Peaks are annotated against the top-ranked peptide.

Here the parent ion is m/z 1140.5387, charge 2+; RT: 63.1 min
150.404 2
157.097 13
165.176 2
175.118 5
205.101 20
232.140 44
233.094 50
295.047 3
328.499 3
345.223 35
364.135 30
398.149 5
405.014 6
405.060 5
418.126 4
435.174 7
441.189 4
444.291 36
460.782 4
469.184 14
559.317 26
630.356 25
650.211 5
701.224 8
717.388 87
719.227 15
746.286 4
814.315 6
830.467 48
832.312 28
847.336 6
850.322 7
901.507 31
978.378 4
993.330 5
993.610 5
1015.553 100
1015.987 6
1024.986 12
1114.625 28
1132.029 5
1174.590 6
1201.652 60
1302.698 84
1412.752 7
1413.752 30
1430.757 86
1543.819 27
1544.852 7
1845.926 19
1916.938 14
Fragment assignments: 175.12 -> y1+, 232.14 -> y2+, 345.22 -> y3+, 444.29 -> y4+, 559.32 -> y5+, 630.36 -> y6+, 717.39 -> y7+, 830.47 -> y8+, 901.51 -> y9+, 1015.55 -> y10+, 1114.63 -> y11+, 1201.65 -> y12+, 1302.70 -> y13+, 1430.76 -> y14+, 650.21 -> b6+, 850.32 -> b8+, 978.38 -> b9+, 1412.75 -> y14-H2O+, 719.23 -> b7-H2O+, 832.31 -> b8-H2O+, 1132.03 -> precursor-NH3++
Suggested sequence: [Acetyl]-MMAC[Carbamidomethyl]GGSIQTSVNALSADVLGR
Est. probability: 99%
Not ruled out: -
Elemental formula: C92H158N28O33S3; Precursor mass error: -3.5 ppm; Matched intensity: 70%; Backbone bonds with an ion: 15 of 21; Protein: T-complex protein 1 subunit eta (CCT7, Q99832); Residues: 323-344; Stretches of unproven order: M1-G6, S7-I8

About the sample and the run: Sample origin: Homo sapiens. The method of fragmentation was HCD.